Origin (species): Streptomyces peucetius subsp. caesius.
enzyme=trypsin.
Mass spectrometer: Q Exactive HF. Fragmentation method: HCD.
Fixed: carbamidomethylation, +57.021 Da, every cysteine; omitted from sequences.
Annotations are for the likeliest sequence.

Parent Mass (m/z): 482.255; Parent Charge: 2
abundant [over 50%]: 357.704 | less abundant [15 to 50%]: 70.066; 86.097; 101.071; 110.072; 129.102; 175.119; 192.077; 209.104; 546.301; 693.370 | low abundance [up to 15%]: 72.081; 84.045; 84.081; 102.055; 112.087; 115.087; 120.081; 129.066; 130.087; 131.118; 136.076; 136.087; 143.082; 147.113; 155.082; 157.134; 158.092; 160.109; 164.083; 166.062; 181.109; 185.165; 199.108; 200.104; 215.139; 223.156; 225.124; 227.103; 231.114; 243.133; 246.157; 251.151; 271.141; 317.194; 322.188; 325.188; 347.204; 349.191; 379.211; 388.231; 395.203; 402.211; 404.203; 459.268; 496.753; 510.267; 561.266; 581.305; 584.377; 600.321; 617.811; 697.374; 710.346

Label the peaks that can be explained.
84.045 = immonium Q-NH3; 101.071 = immonium Q; 112.087 = immonium R-NH3; 115.087 = a_2; 120.081 = immonium F; 143.082 = b_2; 158.092 = y_1-NH3; 175.119 = y_1; 246.157 = y_2; 271.141 = b_3; 317.194 = y_3; 388.231 = y_4; 402.211 = y_8-H2O(2+); 459.268 = y_5; 546.301 = y_6; 693.370 = y_7

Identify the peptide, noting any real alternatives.
AAQFSAAAAR [confident, 99%]